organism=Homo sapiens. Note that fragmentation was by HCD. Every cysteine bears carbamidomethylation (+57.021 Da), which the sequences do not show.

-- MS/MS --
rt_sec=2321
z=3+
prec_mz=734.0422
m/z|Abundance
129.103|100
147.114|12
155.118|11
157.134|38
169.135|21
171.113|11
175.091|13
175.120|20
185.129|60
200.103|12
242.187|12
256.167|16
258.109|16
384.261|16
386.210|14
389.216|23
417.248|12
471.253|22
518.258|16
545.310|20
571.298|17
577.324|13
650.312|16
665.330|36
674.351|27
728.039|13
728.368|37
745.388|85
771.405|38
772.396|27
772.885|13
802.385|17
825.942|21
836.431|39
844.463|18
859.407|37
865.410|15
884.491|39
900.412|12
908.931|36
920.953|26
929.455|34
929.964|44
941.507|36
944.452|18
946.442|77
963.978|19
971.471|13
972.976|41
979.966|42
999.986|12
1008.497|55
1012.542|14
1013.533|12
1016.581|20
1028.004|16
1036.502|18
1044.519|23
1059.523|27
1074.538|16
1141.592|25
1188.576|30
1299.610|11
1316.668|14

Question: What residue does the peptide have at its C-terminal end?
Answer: Lysine, i.e. K.

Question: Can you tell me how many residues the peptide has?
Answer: It has 21 residues.

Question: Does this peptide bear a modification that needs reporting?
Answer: No, there is none to report.

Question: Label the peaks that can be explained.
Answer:
129.103,y(1)-H2O
147.114,y(1)
157.134,int(LA-CO)
171.113,int(GL)
185.129,int(LA)
242.187,b(2)
256.167,int(LAA)
258.109,int(QE)
384.261,b(4)
386.210,b(9)++
389.216,y(3)
518.258,y(4)
571.298,b(12)++
650.312,y(11)-NH3++
665.330,y(5)
728.039,p-H2O+++
728.368,p-NH3+++
771.405,b(9)
802.385,y(6)
859.407,y(7)
865.410,y(16)++
884.491,b(10)
900.412,y(17)-NH3++
908.931,y(17)++
944.452,y(18)++
946.442,y(8)
979.966,y(19)++
1012.542,b(11)
1028.004,y(20)-NH3++
1036.502,y(20)++
1059.523,y(9)
1141.592,b(12)
1188.576,y(10)
1299.610,y(11)-NH3

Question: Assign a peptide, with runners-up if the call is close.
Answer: KLAASGEGGLQELSGHFENQK [99%]

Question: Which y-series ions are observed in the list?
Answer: y1, y3, y4, y5, y6, y7, y8, y9, y10, y16, y17, y18, y19 and y20.

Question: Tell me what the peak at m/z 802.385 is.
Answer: The annotation at m/z 802.385 is y(6), which stands for the last 6 residues (HFENQK), charge 1+.

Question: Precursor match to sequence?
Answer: Using the theoretical m/z of 734.0379, one obtains an error of +5.8 ppm.